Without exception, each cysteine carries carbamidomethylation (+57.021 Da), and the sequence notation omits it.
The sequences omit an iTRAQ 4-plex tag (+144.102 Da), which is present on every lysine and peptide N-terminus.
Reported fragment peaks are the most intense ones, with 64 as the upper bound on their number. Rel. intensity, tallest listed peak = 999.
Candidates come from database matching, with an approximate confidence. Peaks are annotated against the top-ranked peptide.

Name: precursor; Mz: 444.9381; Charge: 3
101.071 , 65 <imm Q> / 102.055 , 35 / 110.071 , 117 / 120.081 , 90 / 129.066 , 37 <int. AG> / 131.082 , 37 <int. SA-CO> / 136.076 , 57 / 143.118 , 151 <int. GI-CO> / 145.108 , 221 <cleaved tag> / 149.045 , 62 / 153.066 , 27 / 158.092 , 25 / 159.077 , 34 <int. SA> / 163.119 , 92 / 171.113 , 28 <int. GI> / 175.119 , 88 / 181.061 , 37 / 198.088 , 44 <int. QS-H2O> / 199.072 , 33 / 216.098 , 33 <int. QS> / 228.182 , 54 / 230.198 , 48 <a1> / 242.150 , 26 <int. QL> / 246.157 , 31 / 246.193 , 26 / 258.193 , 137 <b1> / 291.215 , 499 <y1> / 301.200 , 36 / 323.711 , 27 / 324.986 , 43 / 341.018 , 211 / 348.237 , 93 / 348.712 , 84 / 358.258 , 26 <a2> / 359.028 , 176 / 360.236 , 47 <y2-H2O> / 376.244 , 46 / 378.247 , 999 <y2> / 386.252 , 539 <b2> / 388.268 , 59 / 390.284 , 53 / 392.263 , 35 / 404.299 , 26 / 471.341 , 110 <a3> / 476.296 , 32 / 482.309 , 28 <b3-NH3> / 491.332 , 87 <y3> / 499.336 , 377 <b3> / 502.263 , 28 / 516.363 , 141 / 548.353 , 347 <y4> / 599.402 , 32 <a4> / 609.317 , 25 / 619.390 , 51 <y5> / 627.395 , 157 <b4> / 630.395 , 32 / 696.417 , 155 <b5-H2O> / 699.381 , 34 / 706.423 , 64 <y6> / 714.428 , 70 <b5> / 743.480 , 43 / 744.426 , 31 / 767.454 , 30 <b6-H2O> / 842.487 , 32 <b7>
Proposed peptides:
- LQLQSAGISK (probable, 90%)
Bond coverage: 9 of 9
Neutral mass: 1331.792 Da

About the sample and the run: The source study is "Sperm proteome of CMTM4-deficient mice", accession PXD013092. Species of origin: Mus musculus. The sample was digested using trypsin. Source instrument: Q Exactive.